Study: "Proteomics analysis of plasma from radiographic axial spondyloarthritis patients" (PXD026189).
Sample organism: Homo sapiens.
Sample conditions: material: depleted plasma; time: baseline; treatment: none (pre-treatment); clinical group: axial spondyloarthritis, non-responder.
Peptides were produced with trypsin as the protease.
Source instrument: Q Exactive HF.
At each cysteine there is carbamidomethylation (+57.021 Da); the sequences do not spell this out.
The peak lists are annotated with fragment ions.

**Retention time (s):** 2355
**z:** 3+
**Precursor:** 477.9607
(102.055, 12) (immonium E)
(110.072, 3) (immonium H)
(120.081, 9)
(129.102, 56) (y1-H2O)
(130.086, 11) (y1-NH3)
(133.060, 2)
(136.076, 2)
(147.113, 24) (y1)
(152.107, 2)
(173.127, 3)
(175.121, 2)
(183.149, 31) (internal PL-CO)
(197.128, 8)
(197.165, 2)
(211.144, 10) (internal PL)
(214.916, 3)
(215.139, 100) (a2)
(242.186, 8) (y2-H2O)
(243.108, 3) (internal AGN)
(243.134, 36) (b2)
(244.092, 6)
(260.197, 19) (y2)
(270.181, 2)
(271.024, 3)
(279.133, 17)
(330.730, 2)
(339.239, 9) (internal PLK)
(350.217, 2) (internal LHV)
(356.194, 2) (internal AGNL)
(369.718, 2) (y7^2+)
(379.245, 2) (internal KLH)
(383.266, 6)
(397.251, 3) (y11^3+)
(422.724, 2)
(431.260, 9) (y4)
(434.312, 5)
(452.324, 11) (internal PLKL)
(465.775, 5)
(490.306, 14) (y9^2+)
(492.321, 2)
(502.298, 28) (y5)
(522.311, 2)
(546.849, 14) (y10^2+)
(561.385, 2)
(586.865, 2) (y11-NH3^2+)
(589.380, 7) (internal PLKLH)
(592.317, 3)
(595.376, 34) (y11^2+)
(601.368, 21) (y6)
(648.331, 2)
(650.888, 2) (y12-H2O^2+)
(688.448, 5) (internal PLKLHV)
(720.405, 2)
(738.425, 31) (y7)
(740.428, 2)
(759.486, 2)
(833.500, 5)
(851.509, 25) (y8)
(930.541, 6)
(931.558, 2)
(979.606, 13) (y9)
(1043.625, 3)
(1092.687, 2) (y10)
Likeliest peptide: LEPLKLHVAGNLK
Reliability: 99%
Chemical formula: C66H114N18O17; Calculated mass: 1430.8609 Da; Error: -0.5 ppm; Share of listed intensity explained: 83%; Bonds covered: 10 of 12; Order taken from the database: L1-E2, G10-N11